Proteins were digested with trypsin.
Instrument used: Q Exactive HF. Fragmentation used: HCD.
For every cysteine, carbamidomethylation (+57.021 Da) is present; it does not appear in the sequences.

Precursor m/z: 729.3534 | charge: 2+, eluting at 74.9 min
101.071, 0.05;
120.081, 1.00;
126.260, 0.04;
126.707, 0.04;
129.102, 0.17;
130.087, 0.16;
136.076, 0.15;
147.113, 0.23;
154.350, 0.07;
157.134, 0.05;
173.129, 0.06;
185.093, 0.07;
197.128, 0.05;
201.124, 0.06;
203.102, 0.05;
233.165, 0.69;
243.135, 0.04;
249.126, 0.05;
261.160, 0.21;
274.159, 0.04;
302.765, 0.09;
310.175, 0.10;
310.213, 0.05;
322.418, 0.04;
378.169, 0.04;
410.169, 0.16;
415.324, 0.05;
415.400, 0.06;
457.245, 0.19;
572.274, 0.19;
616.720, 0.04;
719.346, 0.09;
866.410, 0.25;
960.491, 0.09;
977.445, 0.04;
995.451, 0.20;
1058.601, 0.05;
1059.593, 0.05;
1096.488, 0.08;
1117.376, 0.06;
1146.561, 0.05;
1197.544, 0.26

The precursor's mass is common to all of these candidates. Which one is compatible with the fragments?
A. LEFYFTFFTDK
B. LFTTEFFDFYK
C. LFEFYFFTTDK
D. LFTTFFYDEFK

B. Counting the matched b and y ions gives 2 for A, 10 for B, 3 for C and 5 for D.

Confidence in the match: confident
Identified fragments:
* 147.113 = y1
* 310.175 = y2
* 457.245 = y3
* 572.274 = y4
* 719.346 = y5
* 866.410 = y6
* 995.451 = y7
* 1096.488 = y8
* 1197.544 = y9
* 261.160 = b2
* 129.102 = y1-H2O
* 130.087 = y1-NH3
* 977.445 = y7-H2O
* 233.165 = a2
* 185.093 = internal TT-H2O
* 203.102 = internal TT
* 249.126 = internal FT
* 378.169 = internal TEF
* 410.169 = internal FFD
* 120.081 = immonium F
* 136.076 = immonium Y